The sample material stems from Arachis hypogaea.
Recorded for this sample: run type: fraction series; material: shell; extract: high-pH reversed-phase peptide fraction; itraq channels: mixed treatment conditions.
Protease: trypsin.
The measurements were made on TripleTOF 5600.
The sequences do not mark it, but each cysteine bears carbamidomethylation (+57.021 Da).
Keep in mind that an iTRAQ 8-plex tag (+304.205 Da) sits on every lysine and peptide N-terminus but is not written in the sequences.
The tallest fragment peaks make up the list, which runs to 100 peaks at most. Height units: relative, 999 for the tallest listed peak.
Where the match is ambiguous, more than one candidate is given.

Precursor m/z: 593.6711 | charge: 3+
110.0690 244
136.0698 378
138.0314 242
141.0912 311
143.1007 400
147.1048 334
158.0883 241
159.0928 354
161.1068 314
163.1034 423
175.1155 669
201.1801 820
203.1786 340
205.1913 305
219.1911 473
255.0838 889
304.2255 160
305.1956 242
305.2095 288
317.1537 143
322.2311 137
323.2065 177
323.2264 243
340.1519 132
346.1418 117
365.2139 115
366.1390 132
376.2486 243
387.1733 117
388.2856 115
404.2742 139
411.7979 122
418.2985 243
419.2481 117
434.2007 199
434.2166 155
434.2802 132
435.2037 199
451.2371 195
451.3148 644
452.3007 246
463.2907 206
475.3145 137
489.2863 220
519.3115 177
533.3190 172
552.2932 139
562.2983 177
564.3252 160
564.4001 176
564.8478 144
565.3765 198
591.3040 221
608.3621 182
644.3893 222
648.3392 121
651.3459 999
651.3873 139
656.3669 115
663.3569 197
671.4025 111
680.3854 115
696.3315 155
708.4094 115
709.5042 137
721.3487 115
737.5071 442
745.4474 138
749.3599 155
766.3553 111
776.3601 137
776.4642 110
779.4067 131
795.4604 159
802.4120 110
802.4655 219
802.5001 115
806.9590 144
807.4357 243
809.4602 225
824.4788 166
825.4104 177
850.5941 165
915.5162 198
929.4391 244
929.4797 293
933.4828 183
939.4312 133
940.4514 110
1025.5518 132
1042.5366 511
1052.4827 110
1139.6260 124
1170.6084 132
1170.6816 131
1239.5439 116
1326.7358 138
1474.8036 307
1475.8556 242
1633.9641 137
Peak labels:
- 175.12: y1 +R
- 451.24: y3 +FE
- 564.33: y4 +I
- 651.35: y5 +S
- 929.44: y7 +YD
- 1042.54: y8 +L
- 737.51: b1 +K
- 850.59: b2 +L
- 564.85: b4^2 +YD
- 608.36: b5^2 +S
- 1475.86: b7 +IF
- 434.20: y3-17
- 749.36: y6-17
- 709.50: a1
Shortlist:
1) KLYDSIFER, probability 90%
Monoisotopic mass: 1778.0188 Da
Precursor error: -15.3 ppm
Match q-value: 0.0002
Measured neutral mass: 1777.991 Da